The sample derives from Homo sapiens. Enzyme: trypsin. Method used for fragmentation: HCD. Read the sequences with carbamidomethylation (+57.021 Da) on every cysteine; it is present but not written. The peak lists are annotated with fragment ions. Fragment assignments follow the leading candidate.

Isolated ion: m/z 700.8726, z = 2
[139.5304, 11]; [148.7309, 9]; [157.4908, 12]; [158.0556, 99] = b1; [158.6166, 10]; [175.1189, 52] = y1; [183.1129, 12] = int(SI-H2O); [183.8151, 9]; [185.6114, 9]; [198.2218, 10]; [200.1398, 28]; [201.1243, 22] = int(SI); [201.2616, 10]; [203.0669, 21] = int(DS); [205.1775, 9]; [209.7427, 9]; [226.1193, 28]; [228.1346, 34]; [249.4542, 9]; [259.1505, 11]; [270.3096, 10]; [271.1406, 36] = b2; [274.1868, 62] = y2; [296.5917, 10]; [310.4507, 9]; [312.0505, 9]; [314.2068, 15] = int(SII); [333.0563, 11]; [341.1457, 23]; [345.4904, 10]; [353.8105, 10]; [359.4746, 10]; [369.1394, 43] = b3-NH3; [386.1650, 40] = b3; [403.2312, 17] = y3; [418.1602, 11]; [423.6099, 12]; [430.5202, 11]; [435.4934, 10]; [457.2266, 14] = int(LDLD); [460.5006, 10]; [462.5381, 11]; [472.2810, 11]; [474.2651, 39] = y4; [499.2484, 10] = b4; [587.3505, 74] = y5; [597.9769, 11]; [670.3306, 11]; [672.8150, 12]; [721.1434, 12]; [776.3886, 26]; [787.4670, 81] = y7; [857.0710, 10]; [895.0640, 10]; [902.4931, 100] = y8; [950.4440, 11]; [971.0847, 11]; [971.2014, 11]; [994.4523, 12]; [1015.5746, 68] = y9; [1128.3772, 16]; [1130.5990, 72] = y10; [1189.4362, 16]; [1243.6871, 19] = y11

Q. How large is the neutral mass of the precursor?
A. A neutral mass of 1399.731 Da follows from (m/z − 1.00728) × 2.

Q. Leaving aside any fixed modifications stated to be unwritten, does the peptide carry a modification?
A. Yes. Modification list: carbamylation on the N-terminus.

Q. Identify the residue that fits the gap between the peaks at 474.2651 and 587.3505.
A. The observed gap, 113.0854, agrees with the residue mass of leucine or isoleucine (L/I), 113.0841.

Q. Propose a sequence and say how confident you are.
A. [Carbamyl]-NLDLDSIIAEVR
Probability: 99%

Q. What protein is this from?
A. Keratin, type II cytoskeletal 73 (KRT73, Q86Y46), residues 296 to 307 (other genes whose proteins hold it: 1).

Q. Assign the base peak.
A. The ion y8 accounts for m/z 902.4931: the last 8 residues (DSIIAEVR), charge 1+.

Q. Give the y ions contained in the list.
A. y1, y2, y3, y4, y5, y7, y8, y9, y10 and y11.

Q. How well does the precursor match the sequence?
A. The theoretical value, m/z 700.8726, yields a relative error of 0.0 ppm.